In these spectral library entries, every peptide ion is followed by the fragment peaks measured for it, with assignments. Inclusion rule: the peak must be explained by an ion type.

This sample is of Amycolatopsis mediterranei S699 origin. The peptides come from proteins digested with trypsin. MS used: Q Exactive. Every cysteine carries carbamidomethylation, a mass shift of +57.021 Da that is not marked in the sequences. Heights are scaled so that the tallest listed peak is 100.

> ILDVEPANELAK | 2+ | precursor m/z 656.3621
Mz 129.102 ab 8 id y1-H2O
Mz 147.112 ab 6 id y1
Mz 187.108 ab 19 id int(DV-CO)
Mz 199.180 ab 100 id a2
Mz 201.123 ab 6 id y2-NH3
Mz 215.102 ab 13 id int(DV)
Mz 215.139 ab 2 id int(EL-CO)
Mz 218.150 ab 3 id y2
Mz 227.175 ab 39 id b2
Mz 229.118 ab 14 id int(LD)
Mz 243.134 ab 2 id int(EL)
Mz 244.094 ab 2 id int(NE)
Mz 283.140 ab 6 id int(PAN)
Mz 328.186 ab 10 id int(LDV)
Mz 331.232 ab 6 id y3
Mz 342.202 ab 56 id b3
Mz 344.146 ab 13 id int(DVE)
Mz 357.174 ab 3 id int(NEL)
Mz 371.707 ab 2 id y7++
Mz 412.181 ab 16 id int(EPAN)
Mz 413.277 ab 9 id a4
Mz 441.266 ab 3 id b4
Mz 457.228 ab 11 id int(LDVE)
Mz 460.275 ab 5 id y4
Mz 574.318 ab 5 id y5
Mz 596.300 ab 7 id int(PANELA)
Mz 645.354 ab 3 id y6
Mz 725.388 ab 6 id y7-NH3
Mz 742.409 ab 67 id y7
Mz 853.437 ab 7 id y8-H2O
Mz 871.452 ab 19 id y8
Mz 970.508 ab 8 id y9
Mz 1085.550 ab 17 id y10
Certainty: high

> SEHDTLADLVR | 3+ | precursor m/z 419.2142
Mz 88.040 ab 5 id imm D
Mz 110.071 ab 18 id imm H
Mz 157.134 ab 3 id int(LA-CO)
Mz 158.092 ab 6 id y1-NH3
Mz 159.076 ab 5 id int(AD-CO)
Mz 175.119 ab 40 id y1
Mz 185.129 ab 3 id int(LA)
Mz 185.165 ab 6 id int(LV-CO)
Mz 187.071 ab 7 id int(AD)
Mz 201.123 ab 19 id int(DL-CO)
Mz 213.160 ab 5 id int(LV)
Mz 229.117 ab 9 id int(DL)
Mz 249.097 ab 2 id int(EH-H2O)
Mz 253.093 ab 15 id int(HD)
Mz 257.161 ab 11 id y2-NH3
Mz 267.107 ab 5 id int(EH)
Mz 274.187 ab 41 id y2
Mz 300.155 ab 7 id int(LAD)
Mz 336.129 ab 8 id b3-H2O
Mz 354.139 ab 17 id b3
Mz 387.271 ab 62 id y3
Mz 469.167 ab 22 id b4
Mz 485.273 ab 3 id y4-NH3
Mz 502.297 ab 100 id y4
Mz 552.203 ab 26 id b5-H2O
Mz 555.325 ab 6 id y5-H2O
Mz 570.214 ab 47 id b5
Mz 573.335 ab 74 id y5
Mz 655.302 ab 5 id a6
Mz 665.289 ab 13 id b6-H2O
Mz 683.295 ab 18 id b6
Mz 686.421 ab 2 id y6
Certainty: high